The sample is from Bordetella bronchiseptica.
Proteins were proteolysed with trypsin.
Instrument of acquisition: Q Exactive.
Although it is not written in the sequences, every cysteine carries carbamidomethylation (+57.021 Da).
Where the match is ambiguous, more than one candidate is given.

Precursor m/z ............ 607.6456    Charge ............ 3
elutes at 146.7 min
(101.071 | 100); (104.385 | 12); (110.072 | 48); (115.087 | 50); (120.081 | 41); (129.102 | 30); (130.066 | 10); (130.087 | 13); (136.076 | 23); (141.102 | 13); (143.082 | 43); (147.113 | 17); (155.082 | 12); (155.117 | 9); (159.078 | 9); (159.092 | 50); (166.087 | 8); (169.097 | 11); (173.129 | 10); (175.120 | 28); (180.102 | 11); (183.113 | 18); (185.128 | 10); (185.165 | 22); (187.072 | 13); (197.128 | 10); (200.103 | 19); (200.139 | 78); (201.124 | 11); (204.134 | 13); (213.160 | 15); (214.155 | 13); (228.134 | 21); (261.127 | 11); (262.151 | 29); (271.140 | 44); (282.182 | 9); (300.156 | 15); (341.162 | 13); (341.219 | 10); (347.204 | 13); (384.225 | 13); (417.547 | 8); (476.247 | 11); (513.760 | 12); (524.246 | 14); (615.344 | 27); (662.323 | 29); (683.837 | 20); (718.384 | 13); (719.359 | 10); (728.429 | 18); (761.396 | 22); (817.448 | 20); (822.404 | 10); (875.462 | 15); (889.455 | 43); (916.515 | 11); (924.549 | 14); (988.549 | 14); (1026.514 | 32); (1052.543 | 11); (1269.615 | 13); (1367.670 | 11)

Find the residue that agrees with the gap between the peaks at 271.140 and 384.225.
Peak-to-peak difference 113.085; matches leucine or isoleucine (L/I), residue mass 113.084.

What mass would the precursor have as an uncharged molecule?
It is 1819.915 Da, since (m/z − 1.00728) × 3 gives that value.

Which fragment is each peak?
y1 +R: 175.120
y3 +TA: 347.204
y4 +E: 476.247
y5 +W: 662.323
y6 +V: 761.396
y7 +Q: 889.455
y8 +H: 1026.514
y8²⁺: 513.760
y10 +GW: 1269.615
y11²⁺ +P: 683.837
y12²⁺ +A: 719.359
b2 +AA: 143.082
b3 +Q: 271.140
b4 +L: 384.225
a2: 115.087
internal LAP: 282.182
internal PGW: 341.162
Imm-Q: 101.071
Imm-H: 110.072
Imm-W: 159.092

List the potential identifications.
AAQLAPGWHQVWETAR
Confidence: very strong, 99%
Apparently also in the isolation window: NILM[+15.9949]IGPTGVGK, 2+, precursor 608.34. Ions: y1 147.113, y2 204.134, b2 228.134, b3 341.219, y7 615.344, y8 728.429, y9 875.462, y10 988.549